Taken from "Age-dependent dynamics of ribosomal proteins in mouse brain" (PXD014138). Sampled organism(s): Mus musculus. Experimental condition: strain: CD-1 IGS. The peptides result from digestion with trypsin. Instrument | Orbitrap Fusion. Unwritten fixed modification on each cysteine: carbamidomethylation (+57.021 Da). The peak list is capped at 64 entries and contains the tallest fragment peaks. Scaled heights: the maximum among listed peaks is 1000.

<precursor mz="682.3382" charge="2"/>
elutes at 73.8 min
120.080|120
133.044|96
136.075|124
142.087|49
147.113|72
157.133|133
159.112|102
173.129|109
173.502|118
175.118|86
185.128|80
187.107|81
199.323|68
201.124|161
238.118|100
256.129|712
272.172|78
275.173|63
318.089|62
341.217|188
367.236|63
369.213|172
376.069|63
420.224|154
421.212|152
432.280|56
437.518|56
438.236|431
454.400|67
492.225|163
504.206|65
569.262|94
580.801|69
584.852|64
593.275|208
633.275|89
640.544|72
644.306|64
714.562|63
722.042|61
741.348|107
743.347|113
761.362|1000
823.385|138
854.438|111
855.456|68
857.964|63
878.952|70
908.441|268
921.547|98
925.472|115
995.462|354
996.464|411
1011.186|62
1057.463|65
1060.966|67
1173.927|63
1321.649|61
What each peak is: y1 147.113 | y2 275.173 | y4 492.225 | y5 593.275 | y7 761.362 | y8 908.441 | y9 995.462 | b1 142.087 | b2 256.129 | b3 369.213 | y7-18 743.347 | b2-18 238.118 | b4-18 438.236 | b8-18 854.438 | a3 341.217 | internal-IS-28 173.129 | internal-IS 201.124 | Imm-F 120.080 | Imm-C(cam) 133.044 | y9 13C 996.464
Call: (+27.99)-LNISFPATGCQK
Conf.: 0.90
Other contenders: n/a
Modified residues: formylation on the N-terminus
Theoretical neutral mass: 1362.6602 Da
Intensity explained: 61%
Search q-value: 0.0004
From protein: Small ribosomal subunit protein eS6 (Rps6, P62754)
Position in protein: 3-14
Taxon: Mus musculus
Observed mass: 1362.662 Da
Stretches of unproven order: P6-A7, G9-C10